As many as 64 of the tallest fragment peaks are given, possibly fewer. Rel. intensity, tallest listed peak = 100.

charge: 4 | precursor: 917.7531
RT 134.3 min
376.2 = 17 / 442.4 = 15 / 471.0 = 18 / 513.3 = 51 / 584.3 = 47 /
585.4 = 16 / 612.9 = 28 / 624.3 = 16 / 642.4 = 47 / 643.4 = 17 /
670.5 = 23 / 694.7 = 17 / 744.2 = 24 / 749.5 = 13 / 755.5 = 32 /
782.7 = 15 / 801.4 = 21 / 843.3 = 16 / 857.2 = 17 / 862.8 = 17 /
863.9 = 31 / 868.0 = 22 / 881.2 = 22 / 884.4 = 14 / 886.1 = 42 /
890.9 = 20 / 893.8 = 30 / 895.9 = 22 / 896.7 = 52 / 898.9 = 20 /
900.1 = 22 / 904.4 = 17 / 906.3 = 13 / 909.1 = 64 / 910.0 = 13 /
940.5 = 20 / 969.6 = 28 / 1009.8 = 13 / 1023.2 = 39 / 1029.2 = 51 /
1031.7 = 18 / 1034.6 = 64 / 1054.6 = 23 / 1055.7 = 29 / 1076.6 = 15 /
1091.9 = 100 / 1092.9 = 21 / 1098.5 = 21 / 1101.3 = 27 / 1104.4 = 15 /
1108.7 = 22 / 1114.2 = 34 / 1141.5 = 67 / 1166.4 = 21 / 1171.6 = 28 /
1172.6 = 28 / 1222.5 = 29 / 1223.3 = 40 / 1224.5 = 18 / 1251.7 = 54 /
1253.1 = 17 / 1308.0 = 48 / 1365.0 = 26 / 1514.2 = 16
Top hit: (tmt)-VLAAPQEESNAQK(tmt)IEDVYGLNGQIEHK(tmt) - firm
Chemical formula: C153[13C]12H266N39[15N]3O51
Theoretical neutral mass: 3666.9826 Da
Species: Mus musculus
Measured neutral mass: 3666.983 Da
Fragment matches:
376.2,y1
442.4,b2 or y5++
471.0,y6++
513.3,y2 or b3
584.3,b4
585.4,b4 13C
612.9,y9++
624.3,y3-H2O
642.4,y3
643.4,y3 13C
670.5,b11++
755.5,y4
868.0,y19+++
940.5,y6
969.6,b14++
1029.2,y23+++
1054.6,y7
1091.9,b16++
1098.5,b26+++
1101.3,y15++
1114.2,y26+++
1141.5,b17++
1222.5,b18++
1224.5,y9
1308.0,b20++
1365.0,b21++
1514.2,b24++

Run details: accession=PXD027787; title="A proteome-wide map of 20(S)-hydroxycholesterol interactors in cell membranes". The biological material was derived from Mus musculus. Biotinylated probe pulldowns from NIH3T3 cell lysates; on-bead reduction, alkylation and trypsin digestion; C18 stage-tip desalting; TMT6/TMT10 labelling or label-free; Orbitrap Eclipse with real-time search and Q Exactive HF. The sample: strain: NIH3T3; material: cell lysate; extract: biotinylated 20(S)-hydroxycholesterol probe pulldown; method: TMT6plex labelling, real-time search. enzyme=trypsin. Fragmented by CID. Fragments were measured at unit resolution, so match them within 0.5 m/z.